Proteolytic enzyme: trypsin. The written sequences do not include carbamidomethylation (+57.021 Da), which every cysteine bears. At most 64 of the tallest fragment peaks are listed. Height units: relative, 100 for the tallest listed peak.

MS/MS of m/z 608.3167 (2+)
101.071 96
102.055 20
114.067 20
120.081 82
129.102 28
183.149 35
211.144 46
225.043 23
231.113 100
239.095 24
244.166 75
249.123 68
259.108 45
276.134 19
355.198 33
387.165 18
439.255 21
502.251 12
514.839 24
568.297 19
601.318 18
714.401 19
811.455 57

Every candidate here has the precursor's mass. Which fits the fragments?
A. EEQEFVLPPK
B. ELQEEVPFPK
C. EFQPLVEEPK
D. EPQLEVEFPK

C, that is, EFQPLVEEPK. Match counts for b and y ions: 1 for A, 1 for B, 5 for C and 1 for D.

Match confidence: secure
Fragment annotation:
mz,ion
244.166,y2
502.251,y4
601.318,y5
714.401,y6
811.455,y7
129.102,y1-H2O
355.198,y3-H2O
259.108,b2-H2O
387.165,b3-H2O
102.055,a1
249.123,a2
183.149,int PL-CO
211.144,int PL
276.134,int FQ
439.255,int PLVE
568.297,int PLVEE
101.071,immonium Q
120.081,immonium F